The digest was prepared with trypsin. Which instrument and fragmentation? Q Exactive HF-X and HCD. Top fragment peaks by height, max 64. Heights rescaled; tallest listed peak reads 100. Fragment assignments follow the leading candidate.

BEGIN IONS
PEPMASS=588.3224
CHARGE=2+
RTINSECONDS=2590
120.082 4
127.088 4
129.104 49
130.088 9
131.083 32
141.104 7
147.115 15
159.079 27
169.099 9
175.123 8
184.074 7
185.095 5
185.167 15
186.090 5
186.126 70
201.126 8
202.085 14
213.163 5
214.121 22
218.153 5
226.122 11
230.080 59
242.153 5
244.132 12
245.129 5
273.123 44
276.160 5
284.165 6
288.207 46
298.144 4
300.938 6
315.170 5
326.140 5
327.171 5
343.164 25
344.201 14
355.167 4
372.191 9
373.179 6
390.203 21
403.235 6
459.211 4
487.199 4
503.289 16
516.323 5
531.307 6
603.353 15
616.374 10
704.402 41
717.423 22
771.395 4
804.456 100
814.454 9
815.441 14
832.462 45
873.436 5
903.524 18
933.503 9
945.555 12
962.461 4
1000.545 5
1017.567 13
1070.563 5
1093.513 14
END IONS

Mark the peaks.
y1 (147.115) | y2 (276.160) | y3 (390.203) | y4 (503.289) | y5 (616.374) | y6 (717.423) | y7 (804.456) | y8 (903.524) | y9 (1017.567) | b2 (159.079) | b3 (273.123) | b4 (372.191) | y1-H2O (129.104) | y1-NH3 (130.088) | y3-NH3 (373.179) | y9-NH3 (1000.545) | b4-NH3 (355.167) | a2 (131.083) | a3 (245.129)

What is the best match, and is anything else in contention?
SANVSTLLNEK (99%)

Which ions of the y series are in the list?
y1, y2, y3, y4, y5, y6, y7, y8 and y9.

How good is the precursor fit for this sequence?
Calculation gives m/z 588.3170, hence an error of +9.2 ppm.

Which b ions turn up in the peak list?
b2, b3 and b4.